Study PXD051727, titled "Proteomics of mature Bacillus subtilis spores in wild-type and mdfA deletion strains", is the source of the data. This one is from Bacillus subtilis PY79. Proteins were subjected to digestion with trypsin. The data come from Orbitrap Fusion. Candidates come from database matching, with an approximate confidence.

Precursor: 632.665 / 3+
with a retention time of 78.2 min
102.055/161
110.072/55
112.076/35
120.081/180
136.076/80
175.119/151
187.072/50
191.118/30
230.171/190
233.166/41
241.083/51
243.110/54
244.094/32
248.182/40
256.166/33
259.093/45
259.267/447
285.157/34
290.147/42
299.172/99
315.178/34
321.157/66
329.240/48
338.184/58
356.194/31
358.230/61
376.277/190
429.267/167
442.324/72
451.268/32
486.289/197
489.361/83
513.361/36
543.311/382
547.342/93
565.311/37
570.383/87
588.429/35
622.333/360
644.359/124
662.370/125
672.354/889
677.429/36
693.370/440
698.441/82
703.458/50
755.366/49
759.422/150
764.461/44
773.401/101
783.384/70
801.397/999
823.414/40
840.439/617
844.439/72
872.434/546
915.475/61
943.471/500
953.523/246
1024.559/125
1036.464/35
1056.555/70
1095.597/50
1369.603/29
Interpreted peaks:
175.119  y1 +R
338.184  y2 +Y
451.268  y3 +L
565.311  y4 +N
622.333  y5 +G
693.370  y6 +A
840.439  y7 +F
953.523  y8 +L
1024.559  y9 +A
1095.597  y10 +A
358.230  b2 +[TMT6plex]-GA
429.267  b3 +A
486.289  b4 +G
543.311  b5 +G
672.354  b6 +E
801.397  b7 +E
872.434  b8 +A
943.471  b9 +A
1056.555  b10 +L
321.157  y2-NH3
823.414  y7-NH3
783.384  b7-H2O
644.359  a6
773.401  a7
844.439  a8
915.475  a9
187.072  internal GE
241.083  internal EE-H2O
243.110  internal AGN
244.094  internal GGE
256.166  internal AAL
259.093  internal EE
285.157  internal GNL
356.194  internal AGNL
102.055  immonium E
120.081  immonium F
136.076  immonium Y
230.171  tag ion
Peptide candidates:
- [TMT6plex]-GAAGGEEAALFAGNLYR, probability 0.99
Theoretical neutral mass: 1894.9740 Da; Intensity explained: 78%; Cleavages seen: 15 of 16; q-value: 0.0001; Protein: Peptide chain release factor 1 (prfA, P45872); Measured neutral mass: 1894.973 Da